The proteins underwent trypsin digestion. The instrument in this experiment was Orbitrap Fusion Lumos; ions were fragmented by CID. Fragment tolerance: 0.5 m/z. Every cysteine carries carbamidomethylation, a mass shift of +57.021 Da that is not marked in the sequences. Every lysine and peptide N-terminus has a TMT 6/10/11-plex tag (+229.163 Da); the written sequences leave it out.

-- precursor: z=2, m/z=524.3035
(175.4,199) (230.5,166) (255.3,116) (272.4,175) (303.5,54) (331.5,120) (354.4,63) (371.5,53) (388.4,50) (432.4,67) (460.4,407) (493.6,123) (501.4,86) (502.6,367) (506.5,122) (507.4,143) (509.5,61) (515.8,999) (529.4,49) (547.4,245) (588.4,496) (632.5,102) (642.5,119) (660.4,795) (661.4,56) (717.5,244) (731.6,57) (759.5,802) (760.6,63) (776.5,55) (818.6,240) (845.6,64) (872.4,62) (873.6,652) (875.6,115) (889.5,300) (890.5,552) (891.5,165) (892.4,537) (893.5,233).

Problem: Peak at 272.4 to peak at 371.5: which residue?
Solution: Gap: 99.1 | Match: valine (V) | Residue mass: 99.1

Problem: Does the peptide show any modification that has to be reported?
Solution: No modifications to list.

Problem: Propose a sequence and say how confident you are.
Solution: TTTSGVPR
Confidence in the match: strong

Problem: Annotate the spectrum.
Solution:
* 175.4 = y1 +R
* 272.4 = y2 +P
* 371.5 = y3 +V
* 717.5 = y7
* 331.5 = b1 +T
* 432.4 = b2 +T
* 776.5 = b6
* 873.6 = b7 +P
* 255.3 = y2-NH3
* 354.4 = y3-NH3
* 303.5 = a1
* 845.6 = a7
* 515.8 = p-H2O++

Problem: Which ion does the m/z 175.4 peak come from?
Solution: m/z 175.4 is assigned as y1, that is, the last residue (R), charge 1+.

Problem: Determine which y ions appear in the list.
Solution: y1, y2, y3 and y7.

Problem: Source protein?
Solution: Dystroglycan 1 (DAG1, Q14118), residues 482 to 489.